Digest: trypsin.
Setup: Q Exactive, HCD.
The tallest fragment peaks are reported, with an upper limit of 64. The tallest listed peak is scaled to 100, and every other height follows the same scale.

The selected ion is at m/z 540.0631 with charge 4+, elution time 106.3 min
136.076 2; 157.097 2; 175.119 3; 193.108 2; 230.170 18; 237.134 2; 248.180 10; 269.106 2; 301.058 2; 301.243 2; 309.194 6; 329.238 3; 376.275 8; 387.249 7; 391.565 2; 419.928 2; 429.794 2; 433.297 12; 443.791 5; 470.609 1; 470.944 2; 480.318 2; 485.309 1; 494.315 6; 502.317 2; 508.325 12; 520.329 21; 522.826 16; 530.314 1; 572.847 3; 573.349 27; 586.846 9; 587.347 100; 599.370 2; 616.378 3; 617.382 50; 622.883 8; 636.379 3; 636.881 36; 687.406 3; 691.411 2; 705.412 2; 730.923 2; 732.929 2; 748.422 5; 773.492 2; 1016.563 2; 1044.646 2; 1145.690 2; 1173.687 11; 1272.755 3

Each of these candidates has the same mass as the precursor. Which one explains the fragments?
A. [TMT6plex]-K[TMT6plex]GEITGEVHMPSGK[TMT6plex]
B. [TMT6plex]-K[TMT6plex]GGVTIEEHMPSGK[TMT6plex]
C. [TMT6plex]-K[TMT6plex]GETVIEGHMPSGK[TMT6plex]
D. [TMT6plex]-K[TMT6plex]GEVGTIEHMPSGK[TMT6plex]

[TMT6plex]-K[TMT6plex]GEITGEVHMPSGK[TMT6plex], option A. How many b and y ions match? 18 for A, 10 for B, 12 for C and 12 for D.

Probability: 99%
Labelled peaks: b7^2 at 587.347, y4 at 617.382, b8^2 at 636.881, y3 at 520.329, cleaved tag at 230.170, b6^2 at 522.826, y2 at 433.297, b7 at 1173.687, y1 at 376.275, b3^2 at 387.249, y4^2 at 309.194, b5^2 at 494.315, b4^2 at 443.791, y5 at 748.422, b8 at 1272.755, y4-H2O at 599.370, b9^2 at 705.412, b3 at 773.492, b9^3 13C at 470.944, b6 at 1044.646, a7 at 1145.690, internal HM at 269.106, internal VH at 237.134, y3-H2O at 502.317, b5-H2O^2 at 485.309, b9^3 at 470.609